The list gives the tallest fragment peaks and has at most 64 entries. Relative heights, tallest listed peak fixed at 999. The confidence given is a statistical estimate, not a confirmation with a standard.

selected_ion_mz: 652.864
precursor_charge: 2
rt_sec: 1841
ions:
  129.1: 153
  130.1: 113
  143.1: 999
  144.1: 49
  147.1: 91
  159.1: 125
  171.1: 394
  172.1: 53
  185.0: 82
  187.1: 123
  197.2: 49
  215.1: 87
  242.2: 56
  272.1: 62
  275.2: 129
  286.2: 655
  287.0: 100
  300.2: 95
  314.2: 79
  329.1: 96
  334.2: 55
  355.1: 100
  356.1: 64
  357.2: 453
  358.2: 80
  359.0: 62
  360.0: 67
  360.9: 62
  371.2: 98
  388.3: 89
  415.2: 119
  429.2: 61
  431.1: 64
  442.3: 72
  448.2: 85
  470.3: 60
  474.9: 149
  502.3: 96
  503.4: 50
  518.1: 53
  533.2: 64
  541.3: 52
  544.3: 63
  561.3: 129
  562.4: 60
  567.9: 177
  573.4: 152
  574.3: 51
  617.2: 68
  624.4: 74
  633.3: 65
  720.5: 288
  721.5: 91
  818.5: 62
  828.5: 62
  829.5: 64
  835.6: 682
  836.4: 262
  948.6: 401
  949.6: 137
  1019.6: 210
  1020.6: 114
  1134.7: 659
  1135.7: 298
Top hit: AVDAIDFANLKK (99%)
Modifications: none
Calculated mass: 1303.7136 Da
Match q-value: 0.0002
Protein: cellulase (Ccel_0286, B8I593)
Protein positions: 76-87
Taxon: Ruminiclostridium cellulolyticum
Residues the ladder does not order: A1-V2
Peak identities: y1 = 147.1, y2 = 275.2, y3 = 388.3, y4 = 502.3, y5 = 573.4, y6 = 720.5, y7 = 835.6, y8 = 948.6, y8++ = 474.9, y9 = 1019.6, y10 = 1134.7, y10++ = 567.9, b2 = 171.1, b3 = 286.2, b4 = 357.2, b5 = 470.3, y1-H2O = 129.1, y3-NH3 = 371.2, y7-NH3 = 818.5, a2 = 143.1, a4 = 329.1, a5 = 442.3, b4 isotope = 358.2, y5 isotope = 574.3, y6 isotope = 721.5, y7 isotope = 836.4, y8 isotope = 949.6, y9 isotope = 1020.6, y10 isotope = 1135.7

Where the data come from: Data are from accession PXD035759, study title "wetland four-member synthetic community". The sample: organism: Ruminiclostridium cellulolyticum + Desulfovibrio vulgaris + Methanospirillum hungatei + Methanosaeta concilii; strain: H10 + Hildenborough + JF-1 + GP6; material: cells (quad-culture cell pellet); medium: modified VM medium with 10 g/L cellulose. enzyme=trypsin. Mass spectrometer: LTQ Orbitrap Elite. Fragmentation method: HCD. Expect fragment mass errors of up to 0.5 m/z.